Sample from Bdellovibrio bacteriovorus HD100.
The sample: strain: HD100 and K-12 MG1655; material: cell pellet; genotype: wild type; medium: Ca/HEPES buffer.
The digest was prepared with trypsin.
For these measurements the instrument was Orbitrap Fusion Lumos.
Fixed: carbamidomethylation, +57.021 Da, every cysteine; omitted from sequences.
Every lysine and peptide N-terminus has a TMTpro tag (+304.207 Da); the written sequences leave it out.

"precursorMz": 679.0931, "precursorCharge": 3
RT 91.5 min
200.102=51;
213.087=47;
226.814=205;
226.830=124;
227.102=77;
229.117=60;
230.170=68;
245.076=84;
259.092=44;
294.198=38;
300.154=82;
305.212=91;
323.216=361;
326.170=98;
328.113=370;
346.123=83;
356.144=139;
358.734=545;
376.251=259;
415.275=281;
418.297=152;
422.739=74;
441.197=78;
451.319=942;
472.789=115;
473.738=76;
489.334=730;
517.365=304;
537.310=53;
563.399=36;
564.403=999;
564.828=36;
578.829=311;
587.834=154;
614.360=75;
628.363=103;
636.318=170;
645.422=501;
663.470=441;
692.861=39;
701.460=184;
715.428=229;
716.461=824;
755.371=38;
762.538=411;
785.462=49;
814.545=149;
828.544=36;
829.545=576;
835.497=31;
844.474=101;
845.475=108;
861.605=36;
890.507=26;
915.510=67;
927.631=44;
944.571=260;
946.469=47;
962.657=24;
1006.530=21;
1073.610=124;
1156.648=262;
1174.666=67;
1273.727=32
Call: LVQALDETVVVLK
Probability: 0.99
Modifications: only the fixed ones | Monoisotopic mass: 2034.2586 Da | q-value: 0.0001 | Species: Bdellovibrio bacteriovorus | Neutral mass: 2034.257 Da
Matched peaks: int. QA 200.10, int. LD 229.12, int. DE 245.08, int. ALD 300.15, cleaved tag 305.21, int. DET-H2O 328.11, int. DET 346.12, b1 418.30, y1 451.32, b2 517.37, y2 564.40, b3 645.42, y3 663.47, b4 716.46, y4 762.54, b5 829.55, y5 861.61, b6 944.57, y6 962.66, b7 1073.61, b8-H2O 1156.65, b8 1174.67, b9 1273.73
Probably mixed in: ALPEEAQVEEVFHILHLK [z=4] - b2 489.33, y3 701.46, b4 715.43, y4 814.55, b5 844.47, b6 915.51, y5 927.63